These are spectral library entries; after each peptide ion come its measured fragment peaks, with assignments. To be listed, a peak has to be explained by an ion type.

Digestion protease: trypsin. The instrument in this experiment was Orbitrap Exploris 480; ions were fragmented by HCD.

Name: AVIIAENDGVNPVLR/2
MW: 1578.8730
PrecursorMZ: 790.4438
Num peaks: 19
143.118 25 a2
171.113 45 b2
175.119 47 y1
284.197 71 b3
288.203 8 y2
298.213 6 int. IIA
397.281 14 b4
484.324 33 y4
598.365 25 y5
754.457 54 y7
869.484 20 y8
983.526 46 y9
1094.556 7 y10-H2O
1095.550 8 y10-NH3
1112.569 57 y10
1166.582 9 y11-NH3
1183.607 100 y11
1296.690 37 y12
1409.777 6 y13
Reliability: 0.99

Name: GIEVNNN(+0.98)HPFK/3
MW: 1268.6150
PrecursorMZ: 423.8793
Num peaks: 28
110.071 22 imm H
120.081 3 imm F
129.102 20 y1-H2O
130.086 15 y1-NH3
143.118 100 a2
147.113 18 y1
171.113 14 b2
201.123 31 int. EV-CO
211.108 5 int. EV-H2O
214.119 3 int. VN
217.134 4 int. PF-CO
229.119 4 int. EV
235.119 5 int. HP
245.129 4 int. PF
294.181 8 y2
344.123 3 int. NNN(+0.98)
391.234 21 y3
427.694 3 y7-NH3++
436.205 4 y7++
481.179 9 int. NNN(+0.98)H
485.741 3 y8++
510.283 5 y4-H2O
528.291 6 y4
541.256 3 y9-H2O++
643.320 3 y5
757.362 7 y6
854.379 6 y7-NH3
871.404 17 y7
Reliability: 0.95

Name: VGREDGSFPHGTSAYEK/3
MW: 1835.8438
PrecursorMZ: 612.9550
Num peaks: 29
110.071 28 imm H
112.087 10 imm R-NH3
120.081 42 imm F
129.102 100 a2
130.086 36 y1-NH3
136.076 36 imm Y
147.113 45 y1
258.145 19 y2-H2O
276.156 11 y2
439.224 10 y3
446.713 11 y8++
495.239 18 y9++
541.757 9 b10++
542.256 11 b10++ isotope
557.269 17 b5
570.267 15 b11++
606.954 9 p-H2O+++
620.790 14 b12++
655.298 30 b13-H2O++
664.306 14 b13++
690.819 35 b14-H2O++
699.821 25 b14++
701.322 30 b7
755.356 38 y7
781.359 12 b15++
820.393 39 a8
848.390 78 b8
892.413 17 y8
989.473 14 y9
Reliability: 0.98

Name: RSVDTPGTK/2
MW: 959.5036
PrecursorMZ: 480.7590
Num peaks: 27
112.087 6 imm R-NH3
129.102 72 y1-H2O
130.086 36 y1-NH3
147.113 61 y1
155.081 7 int. PG
230.150 11 y2-H2O
248.161 26 y2
256.130 7 int. TPG
305.182 9 y3
384.224 7 y4-H2O
402.234 32 y4
441.207 10 b4-NH3
458.236 100 b4
471.754 39 p-H2O++
485.272 8 y5-H2O
503.282 29 y5
531.289 6 a5
541.273 13 b5-H2O
542.258 6 b5-NH3
559.283 72 b5
685.364 11 a7
696.335 5 b7-NH3
713.357 58 b7
786.409 27 a8
796.394 12 b8-H2O
804.408 8 y8
814.405 31 b8
Reliability: 0.99

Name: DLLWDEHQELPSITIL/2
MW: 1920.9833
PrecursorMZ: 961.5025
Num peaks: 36
157.097 6 int. PS-CO
159.092 9 imm W
167.082 12 int. PS-H2O
185.092 23 int. PS
187.144 32 int. IT-CO
197.129 5 int. IT-H2O
201.123 18 a2
215.139 24 int. IT
229.119 27 b2
245.186 14 y2
280.166 14 int. LPS-H2O
298.176 10 int. LPS
342.202 13 b3
346.234 3 y3
395.167 4 int. EHQ
399.224 18 int. PSIT
508.251 5 int. HQEL
512.308 6 int. PSITI
528.283 4 b4
583.759 6 b9++
640.301 4 b10++
643.402 10 y6
881.412 4 a7
909.409 11 b7
1037.468 17 b8
1138.513 4 a9
1148.501 3 b9-H2O
1149.496 3 b9-H2O isotope
1166.511 60 b9
1251.601 11 a10
1261.581 5 b10-H2O
1262.580 7 b10-H2O isotope
1279.595 100 b10
1445.668 10 b12-H2O
1463.679 6 b12
1659.801 7 b14-H2O
Reliability: 0.99